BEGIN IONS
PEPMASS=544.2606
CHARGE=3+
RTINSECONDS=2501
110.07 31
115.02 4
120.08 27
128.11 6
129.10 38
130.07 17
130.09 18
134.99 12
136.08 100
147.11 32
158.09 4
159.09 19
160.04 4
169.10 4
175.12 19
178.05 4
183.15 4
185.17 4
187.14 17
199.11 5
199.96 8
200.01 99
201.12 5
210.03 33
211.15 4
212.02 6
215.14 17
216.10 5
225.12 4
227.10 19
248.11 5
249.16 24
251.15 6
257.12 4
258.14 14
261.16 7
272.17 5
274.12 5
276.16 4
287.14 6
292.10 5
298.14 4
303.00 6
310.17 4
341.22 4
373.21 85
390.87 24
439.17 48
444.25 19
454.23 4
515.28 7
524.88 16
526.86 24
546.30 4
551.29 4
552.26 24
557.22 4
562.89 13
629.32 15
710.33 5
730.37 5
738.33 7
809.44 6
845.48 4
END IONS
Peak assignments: 147.11 = y1 +K | 276.16 = y2 +E | 373.21 = y3 +P | 444.25 = y4 +A | 515.28 = y5 +A | 258.14 = y5++ | 629.32 = y6 +N | 730.37 = y7 +T | 439.17 = b3 +DWH | 552.26 = b4 +L | 738.33 = b5 +W | 129.10 = y1-H2O | 130.09 = y1-NH3 | 130.07 = y2-NH3++ | 274.12 = a2 | 169.10 = int. AP | 199.11 = int. PE-CO | 216.10 = int. TN | 227.10 = int. PE | 251.15 = int. HL | 257.12 = int. NAA | 287.14 = int. TNA | 298.14 = int. APE | 110.07 = imm H | 136.08 = imm Y | 159.09 = imm W
Call: DWHLWYTNAAPEK
ID confidence: 99%
Other possibilities: -
Modified residues: none | Elemental formula: C77H103N19O21 | Theoretical neutral mass: 1629.7576 Da | Mass error: +1.5 ppm | Cleavages seen: 10 of 12 | Source protein: Dynein axonemal heavy chain 2 (DNAH2, Q9P225) | Residues: 3760-3772 | Species: Homo sapiens | Precursor neutral mass: 1629.760 Da | Residues whose order the peaks leave open: D1-H3

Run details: The biological material was derived from Homo sapiens. Sample details: material: ejaculated spermatozoa. Protease for the digest: trypsin. For these spectra the fragmentation method was HCD.